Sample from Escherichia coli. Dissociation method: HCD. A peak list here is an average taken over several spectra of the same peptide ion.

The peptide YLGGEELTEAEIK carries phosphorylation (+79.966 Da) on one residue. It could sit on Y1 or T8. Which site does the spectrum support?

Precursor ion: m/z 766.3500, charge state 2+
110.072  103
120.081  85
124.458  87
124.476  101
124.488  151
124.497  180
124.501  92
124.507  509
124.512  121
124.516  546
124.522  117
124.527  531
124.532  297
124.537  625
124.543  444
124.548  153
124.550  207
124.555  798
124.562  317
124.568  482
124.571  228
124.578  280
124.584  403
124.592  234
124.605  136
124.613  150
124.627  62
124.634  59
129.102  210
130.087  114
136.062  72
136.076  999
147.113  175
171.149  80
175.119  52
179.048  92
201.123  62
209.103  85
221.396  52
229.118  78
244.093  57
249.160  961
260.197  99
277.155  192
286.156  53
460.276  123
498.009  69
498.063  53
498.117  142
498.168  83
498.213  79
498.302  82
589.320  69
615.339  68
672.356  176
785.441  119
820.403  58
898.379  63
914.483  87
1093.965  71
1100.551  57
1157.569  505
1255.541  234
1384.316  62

A modification at T8 accounts for b(2) at 277.155 and y(11) at 1255.541, whereas one at Y1 does not. T8 bears the modification, and the peptide is YLGGEELT(+79.97)EAEIK.

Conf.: very strong, 99%
Annotation:
  129.10 y(1)-H2O
  130.09 y(1)-NH3
  136.08 Y immonium
  147.11 y(1)
  244.09 int. GGE
  249.16 a(2)
  260.20 y(2)
  277.16 b(2)
  460.28 y(4)
  589.32 y(5)
  672.36 y(6)-H3PO4
  785.44 y(7)-H3PO4
  914.48 y(8)-H3PO4
  1100.55 y(10)-H3PO4
  1157.57 y(11)-H3PO4
  1255.54 y(11)